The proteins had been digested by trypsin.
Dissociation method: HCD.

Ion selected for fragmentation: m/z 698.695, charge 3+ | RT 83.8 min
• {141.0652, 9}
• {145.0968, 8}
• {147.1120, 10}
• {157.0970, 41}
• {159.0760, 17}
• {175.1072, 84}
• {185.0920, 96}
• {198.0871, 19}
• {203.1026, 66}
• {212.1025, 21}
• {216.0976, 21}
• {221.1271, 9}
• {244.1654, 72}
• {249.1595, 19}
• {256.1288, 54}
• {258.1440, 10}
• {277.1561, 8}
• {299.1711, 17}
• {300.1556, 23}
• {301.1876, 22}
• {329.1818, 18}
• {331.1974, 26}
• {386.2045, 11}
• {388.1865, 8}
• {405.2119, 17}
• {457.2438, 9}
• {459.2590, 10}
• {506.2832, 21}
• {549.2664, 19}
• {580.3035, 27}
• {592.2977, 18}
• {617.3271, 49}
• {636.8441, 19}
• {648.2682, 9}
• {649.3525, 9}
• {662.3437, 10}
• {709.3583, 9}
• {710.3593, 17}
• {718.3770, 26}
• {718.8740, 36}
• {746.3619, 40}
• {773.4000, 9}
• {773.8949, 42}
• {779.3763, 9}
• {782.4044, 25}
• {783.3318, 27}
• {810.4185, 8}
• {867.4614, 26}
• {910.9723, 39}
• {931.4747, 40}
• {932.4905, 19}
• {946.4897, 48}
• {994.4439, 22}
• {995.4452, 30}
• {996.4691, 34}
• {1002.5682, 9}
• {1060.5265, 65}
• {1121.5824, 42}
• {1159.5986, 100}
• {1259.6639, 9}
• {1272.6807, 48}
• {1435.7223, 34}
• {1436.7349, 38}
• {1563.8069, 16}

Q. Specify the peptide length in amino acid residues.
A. Residue count: 20.

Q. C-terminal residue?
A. K = lysine.

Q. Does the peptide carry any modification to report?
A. Affirmative: carbamidomethylation on K12.

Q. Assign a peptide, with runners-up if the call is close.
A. TTASGLQYIVEK(cam)EGTGASPK
Conf.: good, 90%
Alternative assignments: n/a

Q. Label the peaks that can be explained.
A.
ion	m/z
y11	1159.5986
b2-H2O	185.0920
a2	175.1072
y2	244.1654
b2	203.1026
y10	1060.5265
b3-H2O	256.1288
y7	617.3271
y12	1272.6807
y18 2+	946.4897
y14-NH3 2+	773.8949
y3-H2O 2+	157.0970
y8	746.3619
y9	931.4747
y17 2+	910.9723
y13 13C	1436.7349
y13 2+ 13C	718.8740
y13	1435.7223
y11 2+	580.3035
y3	331.1974
y16 2+	867.4614
y13 2+	718.3770
y14 2+	782.4044
y7-H2O 2+	300.1556
int(ASG)	216.0976
int(ASG-H2O)	198.0871
int(YI-CO)	249.1595
y12 2+	636.8441
int(ASGL)	329.1818
int(LQY)	405.2119
int(AS)	159.0760
int(GLQ)	299.1711
y14	1563.8069
int(SGLQ)	386.2045
int(SGL)	258.1440
y5	459.2590
y1	147.1120
y14-H2O 2+	773.4000
y13-H2O 2+	709.3583
y5-H2O 2+	221.1271
int(AS-H2O)	141.0652
y9-H2O 2+	457.2438
int(YI)	277.1561

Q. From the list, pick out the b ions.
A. b2.